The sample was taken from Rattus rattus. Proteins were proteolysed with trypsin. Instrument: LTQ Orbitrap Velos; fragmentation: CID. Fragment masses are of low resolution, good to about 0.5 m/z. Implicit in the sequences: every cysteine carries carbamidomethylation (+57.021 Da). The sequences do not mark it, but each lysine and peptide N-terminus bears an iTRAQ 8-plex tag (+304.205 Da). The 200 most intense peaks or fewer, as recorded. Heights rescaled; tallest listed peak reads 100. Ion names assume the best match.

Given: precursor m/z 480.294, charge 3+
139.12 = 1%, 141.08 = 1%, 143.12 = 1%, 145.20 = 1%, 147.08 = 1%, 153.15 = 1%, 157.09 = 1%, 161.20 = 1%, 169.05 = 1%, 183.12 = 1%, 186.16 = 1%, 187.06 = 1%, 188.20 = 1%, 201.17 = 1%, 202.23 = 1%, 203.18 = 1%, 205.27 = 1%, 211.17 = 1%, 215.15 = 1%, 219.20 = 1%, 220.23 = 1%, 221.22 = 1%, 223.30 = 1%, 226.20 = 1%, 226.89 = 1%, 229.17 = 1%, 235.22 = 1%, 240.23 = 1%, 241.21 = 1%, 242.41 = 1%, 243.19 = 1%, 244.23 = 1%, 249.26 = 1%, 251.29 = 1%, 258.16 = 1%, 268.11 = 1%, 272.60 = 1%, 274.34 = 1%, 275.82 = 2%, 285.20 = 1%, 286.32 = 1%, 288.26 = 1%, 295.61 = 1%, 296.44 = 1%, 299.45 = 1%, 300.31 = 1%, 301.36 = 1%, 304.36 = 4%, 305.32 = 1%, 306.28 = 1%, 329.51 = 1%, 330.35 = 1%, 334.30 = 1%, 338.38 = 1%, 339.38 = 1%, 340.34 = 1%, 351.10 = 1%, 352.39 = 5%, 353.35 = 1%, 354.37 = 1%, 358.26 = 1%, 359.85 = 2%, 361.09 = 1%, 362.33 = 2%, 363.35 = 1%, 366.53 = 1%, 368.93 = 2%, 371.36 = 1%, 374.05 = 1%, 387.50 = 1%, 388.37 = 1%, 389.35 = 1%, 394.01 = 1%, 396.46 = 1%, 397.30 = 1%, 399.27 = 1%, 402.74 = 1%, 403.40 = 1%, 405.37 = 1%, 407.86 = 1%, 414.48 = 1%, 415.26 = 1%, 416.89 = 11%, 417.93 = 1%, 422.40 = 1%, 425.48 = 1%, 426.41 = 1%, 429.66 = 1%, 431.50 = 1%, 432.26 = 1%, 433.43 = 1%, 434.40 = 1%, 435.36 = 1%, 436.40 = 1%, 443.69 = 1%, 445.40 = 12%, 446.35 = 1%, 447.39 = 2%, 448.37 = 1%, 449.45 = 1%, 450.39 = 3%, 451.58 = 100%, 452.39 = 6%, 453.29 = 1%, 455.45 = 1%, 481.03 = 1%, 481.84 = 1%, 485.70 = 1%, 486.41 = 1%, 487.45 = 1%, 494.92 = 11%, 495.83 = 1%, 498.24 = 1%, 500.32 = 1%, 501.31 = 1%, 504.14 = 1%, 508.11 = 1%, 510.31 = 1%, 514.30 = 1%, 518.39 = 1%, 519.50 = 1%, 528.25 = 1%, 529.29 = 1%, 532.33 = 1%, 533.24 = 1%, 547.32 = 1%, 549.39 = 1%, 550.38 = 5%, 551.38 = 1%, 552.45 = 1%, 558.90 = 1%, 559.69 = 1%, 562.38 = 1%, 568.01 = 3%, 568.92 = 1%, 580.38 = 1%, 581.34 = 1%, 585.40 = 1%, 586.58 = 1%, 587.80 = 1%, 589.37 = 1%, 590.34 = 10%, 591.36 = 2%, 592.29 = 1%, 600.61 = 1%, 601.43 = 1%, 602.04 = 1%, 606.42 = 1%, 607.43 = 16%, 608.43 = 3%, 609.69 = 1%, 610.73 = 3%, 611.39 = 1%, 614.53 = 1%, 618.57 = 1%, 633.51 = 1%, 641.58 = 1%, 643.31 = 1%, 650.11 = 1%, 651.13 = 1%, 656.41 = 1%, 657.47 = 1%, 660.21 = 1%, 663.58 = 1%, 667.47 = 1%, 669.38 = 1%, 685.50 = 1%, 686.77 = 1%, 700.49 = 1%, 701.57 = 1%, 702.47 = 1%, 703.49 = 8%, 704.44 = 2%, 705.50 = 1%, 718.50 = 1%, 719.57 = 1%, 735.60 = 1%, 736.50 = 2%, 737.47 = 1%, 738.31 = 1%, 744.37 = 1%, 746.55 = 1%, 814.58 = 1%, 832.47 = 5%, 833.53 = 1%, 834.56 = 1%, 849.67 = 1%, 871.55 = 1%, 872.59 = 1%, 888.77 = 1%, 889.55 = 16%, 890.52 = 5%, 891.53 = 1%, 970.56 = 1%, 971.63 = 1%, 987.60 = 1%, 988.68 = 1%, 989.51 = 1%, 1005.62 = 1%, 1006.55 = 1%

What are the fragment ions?
451.58 (y(1) +K) | 550.38 (y(2) +V) | 275.82 (y(2)++) | 607.43 (y(3) +G) | 304.36 (y(3)++) | 368.93 (y(4)++ +E) | 590.34 (b(3) +GLD) | 703.49 (b(4) +I) | 352.39 (b(4)++) | 832.47 (b(5) +E) | 416.89 (b(5)++) | 889.55 (b(6) +G) | 445.40 (b(6)++) | 494.92 (b(7)++ +V) | 452.39 (y(1) M+1) | 551.38 (y(2) M+1) | 591.36 (b(3) M+1) | 608.43 (y(3) M+1) | 704.44 (b(4) M+1) | 833.53 (b(5) M+1) | 890.52 (b(6) M+1)

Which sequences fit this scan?
GLDIEGVK (99%)